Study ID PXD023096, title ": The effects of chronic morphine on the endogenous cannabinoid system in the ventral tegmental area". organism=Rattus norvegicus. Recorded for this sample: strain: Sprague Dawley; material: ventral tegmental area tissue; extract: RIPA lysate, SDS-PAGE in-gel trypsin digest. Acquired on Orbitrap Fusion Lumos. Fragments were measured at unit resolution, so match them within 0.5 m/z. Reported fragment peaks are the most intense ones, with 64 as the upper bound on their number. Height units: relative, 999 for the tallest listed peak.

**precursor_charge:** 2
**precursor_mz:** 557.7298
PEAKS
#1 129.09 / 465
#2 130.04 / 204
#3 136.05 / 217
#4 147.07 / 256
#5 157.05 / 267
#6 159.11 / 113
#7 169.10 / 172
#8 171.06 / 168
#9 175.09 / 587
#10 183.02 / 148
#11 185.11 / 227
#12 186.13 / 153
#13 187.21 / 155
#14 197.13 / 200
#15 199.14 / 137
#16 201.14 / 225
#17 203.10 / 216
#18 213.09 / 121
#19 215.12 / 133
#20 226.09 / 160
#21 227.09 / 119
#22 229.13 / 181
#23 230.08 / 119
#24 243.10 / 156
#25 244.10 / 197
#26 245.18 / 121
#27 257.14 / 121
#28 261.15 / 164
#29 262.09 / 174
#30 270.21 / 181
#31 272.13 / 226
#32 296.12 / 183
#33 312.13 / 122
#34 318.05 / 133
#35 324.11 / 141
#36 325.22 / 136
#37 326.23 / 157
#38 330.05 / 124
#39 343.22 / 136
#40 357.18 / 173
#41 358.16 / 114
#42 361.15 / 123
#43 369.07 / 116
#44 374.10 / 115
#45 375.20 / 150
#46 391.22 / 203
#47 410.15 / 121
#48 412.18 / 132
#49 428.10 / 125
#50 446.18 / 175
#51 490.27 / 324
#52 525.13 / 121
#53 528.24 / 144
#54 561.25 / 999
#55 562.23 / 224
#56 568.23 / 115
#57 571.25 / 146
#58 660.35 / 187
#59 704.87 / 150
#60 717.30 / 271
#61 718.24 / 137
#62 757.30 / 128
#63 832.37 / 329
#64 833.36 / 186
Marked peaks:
ion	m/z
y1	175.09
y3	391.22
y4	490.27
y5	561.25
y6	660.35
y7	717.30
y8	832.37
y1-18	157.05
b2-98	185.11
y5+i	562.23
y7+i	718.24
y8+i	833.36
Match: S(ph)DDGVAVICR 99%
Chemical formula: C41H72N13O19PS
Calculated mass: 1113.4526 Da
Matched intensity: 32%
Backbone bonds with an ion: 7 of 9
Protein: Cell adhesion molecule 2 (Cadm2, Q1WIM2)
Location: 195-204
Taxon: Rattus norvegicus